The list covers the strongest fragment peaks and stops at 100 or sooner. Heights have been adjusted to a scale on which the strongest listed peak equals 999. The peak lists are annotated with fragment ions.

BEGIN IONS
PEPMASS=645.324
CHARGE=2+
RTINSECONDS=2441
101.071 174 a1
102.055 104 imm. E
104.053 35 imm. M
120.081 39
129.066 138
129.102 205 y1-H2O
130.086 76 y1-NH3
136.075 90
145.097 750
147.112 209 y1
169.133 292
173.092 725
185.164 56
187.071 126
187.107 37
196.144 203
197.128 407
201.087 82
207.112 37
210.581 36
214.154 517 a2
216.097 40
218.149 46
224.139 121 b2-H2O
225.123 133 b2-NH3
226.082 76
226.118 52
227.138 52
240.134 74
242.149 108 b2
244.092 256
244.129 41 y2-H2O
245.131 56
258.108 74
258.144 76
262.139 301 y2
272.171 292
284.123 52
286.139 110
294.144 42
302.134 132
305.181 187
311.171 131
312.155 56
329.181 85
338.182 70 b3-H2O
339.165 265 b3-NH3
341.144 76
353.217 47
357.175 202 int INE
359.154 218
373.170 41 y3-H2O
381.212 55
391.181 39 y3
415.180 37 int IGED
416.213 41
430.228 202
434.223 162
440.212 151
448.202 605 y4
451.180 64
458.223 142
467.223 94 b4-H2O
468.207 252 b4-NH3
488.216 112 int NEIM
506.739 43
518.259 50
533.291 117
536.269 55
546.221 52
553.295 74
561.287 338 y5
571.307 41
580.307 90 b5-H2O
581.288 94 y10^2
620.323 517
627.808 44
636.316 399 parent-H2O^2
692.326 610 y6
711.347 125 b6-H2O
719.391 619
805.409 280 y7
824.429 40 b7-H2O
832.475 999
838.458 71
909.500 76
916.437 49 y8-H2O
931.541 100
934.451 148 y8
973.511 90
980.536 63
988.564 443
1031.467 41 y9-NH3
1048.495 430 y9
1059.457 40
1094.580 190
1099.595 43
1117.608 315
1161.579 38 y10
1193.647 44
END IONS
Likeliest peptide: QINEIMIGEDK
Certainty: very high
Intensity explained: 39%
Backbone bonds with an ion: 10 of 10
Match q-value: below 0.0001
Protein: T-complex protein 1 subunit beta (LOC116289398, A0A6P8HHW9)
Neutral mass: 1288.633 Da
Order not fixed by the main ion series: none
Probable second peptide in the scan: TAEGVIVSVESAK [z=2] - b2 173.092, y2 218.149, b3 302.134, y3 305.181, b4 359.154, y4 434.223, b5 458.223, y5 533.291, b6 571.307, y6 620.323, y7 719.391, y8 832.475, y9 931.541, y10 988.564, y11 1117.608

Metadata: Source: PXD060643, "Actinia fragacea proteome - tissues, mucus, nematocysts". The analysed material came from Actinia fragacea. Sample conditions: material: nematocysts; extract: SDT buffer protein extract, trypsin digest. Digestion enzyme: trypsin. MS instrument: Q Exactive HF.